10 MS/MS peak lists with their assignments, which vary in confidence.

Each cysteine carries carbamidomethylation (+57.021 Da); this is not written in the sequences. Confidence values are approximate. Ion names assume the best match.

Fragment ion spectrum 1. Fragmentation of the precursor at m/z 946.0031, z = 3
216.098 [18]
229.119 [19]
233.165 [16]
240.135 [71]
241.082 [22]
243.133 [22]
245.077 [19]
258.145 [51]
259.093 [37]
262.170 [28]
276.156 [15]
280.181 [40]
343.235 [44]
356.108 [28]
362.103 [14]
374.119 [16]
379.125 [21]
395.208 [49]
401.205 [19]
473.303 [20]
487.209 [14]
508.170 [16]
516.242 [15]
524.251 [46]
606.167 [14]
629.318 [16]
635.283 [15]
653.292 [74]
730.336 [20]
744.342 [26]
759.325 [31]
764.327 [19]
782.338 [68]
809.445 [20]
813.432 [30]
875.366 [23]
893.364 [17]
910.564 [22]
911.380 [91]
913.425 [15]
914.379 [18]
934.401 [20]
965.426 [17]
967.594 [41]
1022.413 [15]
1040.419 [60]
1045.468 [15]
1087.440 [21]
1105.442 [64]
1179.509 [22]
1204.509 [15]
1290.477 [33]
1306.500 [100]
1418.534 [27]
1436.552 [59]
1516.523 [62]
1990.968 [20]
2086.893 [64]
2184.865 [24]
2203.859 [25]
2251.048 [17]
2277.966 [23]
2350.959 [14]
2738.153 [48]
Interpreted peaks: 280.18 (y2), 395.21 (y3), 524.25 (y4), 653.29 (y5), 782.34 (y6), 911.38 (y7), 1040.42 (y8), 258.15 (b3), 629.32 (b6), 744.34 (b7), 1105.44 (b10), 1204.51 (b11), 262.17 (y2-H2O), 635.28 (y5-H2O), 764.33 (y6-H2O), 893.36 (y7-H2O), 1022.41 (y8-H2O), 240.14 (b3-H2O), 229.12 (int VE), 241.08 (int EE-H2O), 243.13 (int LE), 245.08 (int ED), 259.09 (int EE), 356.11 (int EED-H2O), 362.10 (int DMD), 374.12 (int EED), 401.21 (int SALE)
What it could be:
  VSALEEDMDDVES(ph)S(ph)EEEEEEDEK(+4) | confident, 99%

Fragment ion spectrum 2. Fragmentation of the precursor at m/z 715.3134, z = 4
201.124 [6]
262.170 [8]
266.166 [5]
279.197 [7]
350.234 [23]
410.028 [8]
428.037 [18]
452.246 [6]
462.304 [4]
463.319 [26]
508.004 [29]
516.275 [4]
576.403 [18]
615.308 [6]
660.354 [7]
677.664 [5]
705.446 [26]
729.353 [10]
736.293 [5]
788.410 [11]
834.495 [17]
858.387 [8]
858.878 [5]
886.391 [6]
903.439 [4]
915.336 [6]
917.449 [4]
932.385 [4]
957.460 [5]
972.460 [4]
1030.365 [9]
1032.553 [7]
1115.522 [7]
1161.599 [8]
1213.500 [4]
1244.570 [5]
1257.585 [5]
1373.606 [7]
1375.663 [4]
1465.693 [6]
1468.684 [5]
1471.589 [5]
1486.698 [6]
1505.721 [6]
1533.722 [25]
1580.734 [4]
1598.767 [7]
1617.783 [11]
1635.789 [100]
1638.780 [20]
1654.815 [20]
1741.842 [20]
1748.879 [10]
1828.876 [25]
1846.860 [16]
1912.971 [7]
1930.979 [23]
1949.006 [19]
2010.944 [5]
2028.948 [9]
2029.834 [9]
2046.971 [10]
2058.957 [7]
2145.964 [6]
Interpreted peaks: 266.17 (y2), 452.25 (y3), 615.31 (y4), 729.35 (y5), 957.46 (y7), 1654.82 (y13), 1741.84 (y14), 1828.88 (y15), 972.46 (y16(2+)), 2145.96 (y18), 915.34 (b8), 1030.37 (b9), 932.39 (b9-H3PO4)
What it could be:
  IGHHS(ph)TSDDSSAYR(+6)SVDEVNYWDK(+4) | possible, 55%
  IGHHST(ph)SDDSSAYR(+6)SVDEVNYWDK(+4) | unlikely, 20%
  IGHHSTS(ph)DDSSAYR(+6)SVDEVNYWDK(+4) | unlikely, 15%
Same sequence; the site is what is uncertain.

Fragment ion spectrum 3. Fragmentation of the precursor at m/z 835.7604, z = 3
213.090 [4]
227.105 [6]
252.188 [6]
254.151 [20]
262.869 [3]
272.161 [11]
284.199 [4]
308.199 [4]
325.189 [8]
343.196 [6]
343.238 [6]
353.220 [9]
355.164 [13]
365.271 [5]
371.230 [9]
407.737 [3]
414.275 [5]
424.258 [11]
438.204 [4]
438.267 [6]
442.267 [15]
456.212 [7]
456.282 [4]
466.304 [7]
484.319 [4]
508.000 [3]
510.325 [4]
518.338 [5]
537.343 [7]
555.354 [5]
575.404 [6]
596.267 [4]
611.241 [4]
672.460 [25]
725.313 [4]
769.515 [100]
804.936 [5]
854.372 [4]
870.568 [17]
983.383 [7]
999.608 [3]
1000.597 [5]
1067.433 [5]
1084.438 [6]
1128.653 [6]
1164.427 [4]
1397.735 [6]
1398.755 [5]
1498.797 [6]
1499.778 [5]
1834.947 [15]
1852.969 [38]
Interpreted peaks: 252.19 (y2), 365.27 (y3), 575.40 (y5), 672.46 (y6), 769.52 (y7), 870.57 (y8), 999.61 (y9), 1128.65 (y10), 272.16 (b3), 371.23 (b4), 442.27 (b5), 555.35 (b6), 1397.74 (y13-H3PO4), 1498.80 (y14-H3PO4), 1852.97 (y17-H3PO4), 254.15 (b3-H2O), 353.22 (b4-H2O), 424.26 (b5-H2O), 537.34 (b6-H2O), 343.24 (a4), 414.28 (a5), 227.11 (int PE), 284.20 (int LVA), 308.20 (int PPL), 355.16 (int PEQ), 456.21 (int PEQT), 518.34 (int PPPLL)
What it could be:
  ASLVALPEQTAS(ph)EEETPPPLLTK(+4) | likely, 75%
  ASLVALPEQT(ph)ASEEETPPPLLTK(+4) | unlikely, 25%
Same sequence; the site is what is uncertain.

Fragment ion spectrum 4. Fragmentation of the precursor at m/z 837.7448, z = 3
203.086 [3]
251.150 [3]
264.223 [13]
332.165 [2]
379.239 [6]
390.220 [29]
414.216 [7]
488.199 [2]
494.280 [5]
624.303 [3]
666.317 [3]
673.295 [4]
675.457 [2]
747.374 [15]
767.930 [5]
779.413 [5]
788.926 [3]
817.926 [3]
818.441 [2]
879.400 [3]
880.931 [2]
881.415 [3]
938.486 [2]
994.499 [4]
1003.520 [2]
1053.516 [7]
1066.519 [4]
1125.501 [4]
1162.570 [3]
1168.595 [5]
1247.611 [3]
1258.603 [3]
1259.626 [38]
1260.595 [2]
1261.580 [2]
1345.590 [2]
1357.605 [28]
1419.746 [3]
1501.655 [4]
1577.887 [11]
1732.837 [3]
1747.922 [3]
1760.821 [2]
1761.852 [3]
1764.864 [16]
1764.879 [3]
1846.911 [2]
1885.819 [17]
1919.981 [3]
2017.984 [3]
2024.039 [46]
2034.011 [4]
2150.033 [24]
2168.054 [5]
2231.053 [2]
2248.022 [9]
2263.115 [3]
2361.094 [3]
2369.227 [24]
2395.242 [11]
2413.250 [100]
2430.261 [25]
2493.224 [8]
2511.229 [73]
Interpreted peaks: 264.22 (y2), 494.28 (y4), 779.41 (y7), 994.50 (y9), 1764.86 (y17), 2024.04 (y19), 488.20 (b4), 747.37 (b6), 1732.84 (b16), 2017.98 (b19), 2248.02 (b21), 2361.09 (b22), 1003.52 (y19-H2O(2+)), 390.22 (b4-H3PO4), 1419.75 (b14-H3PO4), 817.93 (b16-H3PO4(2+)), 1747.92 (b17-H3PO4), 1919.98 (b19-H3PO4), 2150.03 (b21-H3PO4), 2263.12 (b22-H3PO4), 2511.23 (p)
What it could be:
  R(+6)GTS(ph)PR(+6)PPEGGLGYSQLGDDDLK(+4) | likely, 75%
  R(+6)GT(ph)SPR(+6)PPEGGLGYSQLGDDDLK(+4) | unlikely, 10%
  something else | unlikely, 15%
Same sequence; the site is what is uncertain.

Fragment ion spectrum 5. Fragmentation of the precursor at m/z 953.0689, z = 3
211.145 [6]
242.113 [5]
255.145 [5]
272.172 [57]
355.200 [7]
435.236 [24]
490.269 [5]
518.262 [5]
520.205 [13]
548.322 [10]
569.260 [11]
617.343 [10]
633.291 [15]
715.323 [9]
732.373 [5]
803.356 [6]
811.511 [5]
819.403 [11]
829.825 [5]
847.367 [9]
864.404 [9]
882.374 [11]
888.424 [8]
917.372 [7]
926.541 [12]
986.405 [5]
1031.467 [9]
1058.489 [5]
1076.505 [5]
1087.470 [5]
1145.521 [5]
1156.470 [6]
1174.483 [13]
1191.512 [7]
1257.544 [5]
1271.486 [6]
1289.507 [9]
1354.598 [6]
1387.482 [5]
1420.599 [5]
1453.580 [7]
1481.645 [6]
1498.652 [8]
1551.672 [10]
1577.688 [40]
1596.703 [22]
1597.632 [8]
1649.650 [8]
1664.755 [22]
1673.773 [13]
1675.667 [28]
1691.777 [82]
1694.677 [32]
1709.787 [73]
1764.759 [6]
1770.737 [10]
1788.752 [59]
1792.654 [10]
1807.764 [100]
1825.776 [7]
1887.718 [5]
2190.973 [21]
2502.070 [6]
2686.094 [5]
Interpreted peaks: 811.51 (y8), 926.54 (y9), 1031.47 (y18(2+)), 2190.97 (y19), 1145.52 (y20(2+)), 1087.47 (y19-NH3(2+)), 569.26 (b6-H3PO4)
What it could be:
  GDLS(ph)DVEEEEEEEM(ox)DVDEATGAVK(+4)K(+4) | possible, 60%
  something else | possible, 40%

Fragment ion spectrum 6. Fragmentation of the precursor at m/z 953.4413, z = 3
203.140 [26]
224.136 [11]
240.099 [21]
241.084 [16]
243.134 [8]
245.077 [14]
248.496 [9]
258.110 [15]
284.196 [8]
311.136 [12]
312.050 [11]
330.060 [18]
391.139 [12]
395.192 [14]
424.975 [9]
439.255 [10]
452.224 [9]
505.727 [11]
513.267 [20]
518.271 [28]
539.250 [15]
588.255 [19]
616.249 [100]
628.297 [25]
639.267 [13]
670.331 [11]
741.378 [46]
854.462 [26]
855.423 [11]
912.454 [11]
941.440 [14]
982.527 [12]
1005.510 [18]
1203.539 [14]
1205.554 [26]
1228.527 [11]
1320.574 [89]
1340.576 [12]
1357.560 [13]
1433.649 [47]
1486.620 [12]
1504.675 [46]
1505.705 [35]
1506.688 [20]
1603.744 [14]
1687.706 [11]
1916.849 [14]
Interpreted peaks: 203.14 (y2), 513.27 (b5), 628.30 (b6), 741.38 (b7), 854.46 (b8), 982.53 (b9)
What it could be:
  AIEQADLLQEEDES(ph)PR(+6)SVLEEMGLA | likely, 65%
  AIEQADLLQEEDESPR(+6)S(ph)VLEEMGLA | unlikely, 25%
Same sequence; the site is what is uncertain.

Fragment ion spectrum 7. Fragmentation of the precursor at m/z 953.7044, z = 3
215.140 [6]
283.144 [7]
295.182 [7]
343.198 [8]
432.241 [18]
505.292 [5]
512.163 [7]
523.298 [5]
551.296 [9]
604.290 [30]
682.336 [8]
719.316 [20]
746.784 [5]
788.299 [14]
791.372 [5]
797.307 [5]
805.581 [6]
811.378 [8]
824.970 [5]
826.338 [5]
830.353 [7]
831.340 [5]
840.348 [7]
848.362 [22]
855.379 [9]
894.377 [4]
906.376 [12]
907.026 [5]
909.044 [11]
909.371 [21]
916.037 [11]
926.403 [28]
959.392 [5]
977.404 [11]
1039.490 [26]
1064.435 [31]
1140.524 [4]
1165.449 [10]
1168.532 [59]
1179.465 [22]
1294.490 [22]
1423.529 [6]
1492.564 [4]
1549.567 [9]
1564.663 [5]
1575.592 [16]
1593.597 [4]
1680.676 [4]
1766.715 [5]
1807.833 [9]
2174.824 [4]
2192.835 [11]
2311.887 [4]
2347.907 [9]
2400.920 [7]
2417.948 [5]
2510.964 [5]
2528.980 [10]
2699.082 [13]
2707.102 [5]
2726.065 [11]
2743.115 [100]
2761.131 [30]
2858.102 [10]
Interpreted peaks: 295.18 (y2), 432.24 (y3), 604.29 (y5), 719.32 (y6), 848.36 (y7), 977.40 (y8), 1064.44 (y9), 1179.47 (y10), 1294.49 (y11), 1423.53 (y12), 215.14 (b2), 343.20 (b3), 551.30 (b5), 682.34 (b6), 811.38 (b7), 926.40 (b8), 1039.49 (b9), 1168.53 (b10), 830.35 (y7-H2O), 831.34 (y7-NH3), 959.39 (y8-H2O), 1492.56 (y13-H3PO4), 746.78 (y13-H3PO4(2+)), 1593.60 (y14-H3PO4), 797.31 (y14-H3PO4(2+)), 2347.91 (y20-H3PO4), 909.37 (b8-NH3), 1165.45 (b21-H3PO4(2+)), 523.30 (a5)
What it could be:
  TLQAHMEDLETS(ph)EDDSEEDGDHNR(+6) | confident, 98%

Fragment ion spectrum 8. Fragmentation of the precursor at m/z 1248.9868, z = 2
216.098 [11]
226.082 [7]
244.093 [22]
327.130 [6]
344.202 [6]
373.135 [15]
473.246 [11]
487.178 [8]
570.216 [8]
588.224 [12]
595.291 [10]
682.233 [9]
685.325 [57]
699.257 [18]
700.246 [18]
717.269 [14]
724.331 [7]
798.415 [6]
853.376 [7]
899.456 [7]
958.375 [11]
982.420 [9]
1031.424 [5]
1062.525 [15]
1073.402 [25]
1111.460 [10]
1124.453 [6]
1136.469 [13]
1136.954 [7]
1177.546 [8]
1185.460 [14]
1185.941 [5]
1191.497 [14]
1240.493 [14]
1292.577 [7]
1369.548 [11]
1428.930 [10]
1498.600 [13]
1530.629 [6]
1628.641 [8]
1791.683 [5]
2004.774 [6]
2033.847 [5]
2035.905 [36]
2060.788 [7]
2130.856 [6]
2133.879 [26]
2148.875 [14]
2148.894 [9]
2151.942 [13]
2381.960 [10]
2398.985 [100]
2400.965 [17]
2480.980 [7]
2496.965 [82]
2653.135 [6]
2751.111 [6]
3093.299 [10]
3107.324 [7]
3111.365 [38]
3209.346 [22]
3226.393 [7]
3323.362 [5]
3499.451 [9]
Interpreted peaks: 595.29 (y7), 724.33 (y8), 853.38 (y9), 982.42 (y10), 1111.46 (y11), 1240.49 (y12), 1369.55 (y13), 1498.60 (y14), 2060.79 (y20-H3PO4), 2496.97 (p)
What it could be:
  AGPLGGSS(ph)YEEEEEEEEGGGGGER(+6) | unlikely, 35%
  AGPLGGS(ph)SYEEEEEEEEGGGGGER(+6) | unlikely, 30%
  AGPLGGSSY(ph)EEEEEEEEGGGGGER(+6) | unlikely, 25%
Same sequence; the site is what is uncertain.

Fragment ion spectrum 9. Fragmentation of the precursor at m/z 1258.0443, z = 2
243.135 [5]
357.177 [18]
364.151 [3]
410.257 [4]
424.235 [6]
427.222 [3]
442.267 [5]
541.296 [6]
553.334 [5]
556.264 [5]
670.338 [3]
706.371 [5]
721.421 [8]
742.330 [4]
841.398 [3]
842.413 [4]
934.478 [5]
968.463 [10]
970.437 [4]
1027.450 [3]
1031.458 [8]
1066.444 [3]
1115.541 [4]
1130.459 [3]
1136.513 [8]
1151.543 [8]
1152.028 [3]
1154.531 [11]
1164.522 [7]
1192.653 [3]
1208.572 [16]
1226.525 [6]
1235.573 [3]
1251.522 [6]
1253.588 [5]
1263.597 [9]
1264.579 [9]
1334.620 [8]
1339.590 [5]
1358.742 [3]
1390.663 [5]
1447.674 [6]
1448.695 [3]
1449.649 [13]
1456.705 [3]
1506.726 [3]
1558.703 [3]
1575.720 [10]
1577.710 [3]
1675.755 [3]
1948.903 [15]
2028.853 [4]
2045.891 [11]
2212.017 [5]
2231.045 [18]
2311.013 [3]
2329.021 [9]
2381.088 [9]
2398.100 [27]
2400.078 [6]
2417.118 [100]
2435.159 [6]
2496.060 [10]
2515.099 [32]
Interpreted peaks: 410.26 (y4), 541.30 (y5), 670.34 (y6), 842.41 (y8), 1066.44 (y10), 2329.02 (y22), 2400.08 (y23), 742.33 (b7), 841.40 (b8), 970.44 (b9), 1027.45 (b10), 1164.52 (b11), 1263.60 (b12), 1334.62 (b13), 1449.65 (b14), 968.46 (y10-H3PO4), 1154.53 (y12-H3PO4), 1253.59 (y13-H3PO4), 1390.66 (y14-H3PO4), 1447.67 (y15-H3PO4), 2231.05 (y22-H3PO4), 2311.01 (y22-H2O), 1151.54 (y23-H3PO4(2+)), 1575.72 (b16-H3PO4), 2515.10 (p), 427.22 (int PSLE), 556.26 (int PSLEE)
What it could be:
  DAPSLEEVEGHVADGS(ph)ATEMGTTK(+4) | probable, 90%
  DAPSLEEVEGHVADGSAT(ph)EMGTTK(+4) | unlikely, 10%
Same sequence; the site is what is uncertain.

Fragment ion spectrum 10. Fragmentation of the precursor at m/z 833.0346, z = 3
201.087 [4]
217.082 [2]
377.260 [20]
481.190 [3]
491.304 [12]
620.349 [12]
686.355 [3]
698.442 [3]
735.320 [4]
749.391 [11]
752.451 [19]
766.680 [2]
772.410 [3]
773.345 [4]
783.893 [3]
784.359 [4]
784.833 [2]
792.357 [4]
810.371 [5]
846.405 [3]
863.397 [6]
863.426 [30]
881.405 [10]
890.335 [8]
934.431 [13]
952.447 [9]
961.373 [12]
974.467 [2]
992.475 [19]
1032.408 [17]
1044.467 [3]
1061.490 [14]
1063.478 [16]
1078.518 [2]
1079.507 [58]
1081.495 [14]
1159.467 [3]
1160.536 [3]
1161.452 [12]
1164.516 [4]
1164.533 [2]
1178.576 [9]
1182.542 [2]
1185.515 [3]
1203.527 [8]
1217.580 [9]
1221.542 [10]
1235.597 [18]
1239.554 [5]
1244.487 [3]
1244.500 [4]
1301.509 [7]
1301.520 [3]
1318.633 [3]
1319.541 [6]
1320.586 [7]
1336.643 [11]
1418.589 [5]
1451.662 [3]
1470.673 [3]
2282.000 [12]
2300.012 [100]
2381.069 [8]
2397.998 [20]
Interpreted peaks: 377.26 (y3), 491.30 (y4), 620.35 (y5), 749.39 (y6), 863.43 (y7), 992.48 (y8), 1079.51 (y9), 1178.58 (y10), 1235.60 (y11), 1336.64 (y12), 890.34 (b7), 961.37 (b8), 481.19 (b8(2+)), 1032.41 (b9), 1161.45 (b10), 1418.59 (b13), 846.41 (y7-NH3), 974.47 (y8-H2O), 1061.49 (y9-H2O), 1217.58 (y11-H2O), 1318.63 (y12-H2O), 792.36 (b7-H3PO4), 863.40 (b8-H3PO4), 934.43 (b9-H3PO4), 1063.48 (b10-H3PO4), 1164.52 (b11-H3PO4), 1244.49 (b11-H2O), 1221.54 (b12-H3PO4), 1301.51 (b12-H2O), 201.09 (int EA), 217.08 (int SE)
What it could be:
  SR(+6)EQS(ph)SEAAETGVSENEENPVR(+6) | possible, 55%
  SR(+6)EQSS(ph)EAAETGVSENEENPVR(+6) | unlikely, 30%
  S(ph)R(+6)EQSSEAAETGVSENEENPVR(+6) | unlikely, 10%
Same sequence; the site is what is uncertain.

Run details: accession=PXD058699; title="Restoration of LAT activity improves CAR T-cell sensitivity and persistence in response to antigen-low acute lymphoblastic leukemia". Organism(s): Homo sapiens. The study asks why CD22BBz CAR T-cells respond poorly to antigen-low leukemia, using SILAC phosphoproteomics. CD22BBz CAR Jurkat cells were co-incubated for 15 minutes with NALM6 cells expressing wild-type or low CD22. Heavy and light CAR-Jurkat cells were mixed per replicate, with label-flip in two of four replicates. The protease here was trypsin. The spectra were recorded on Q Exactive HF-X. Processing: isotope clusters collapsed and converted to charge 1; other peaks left as measured.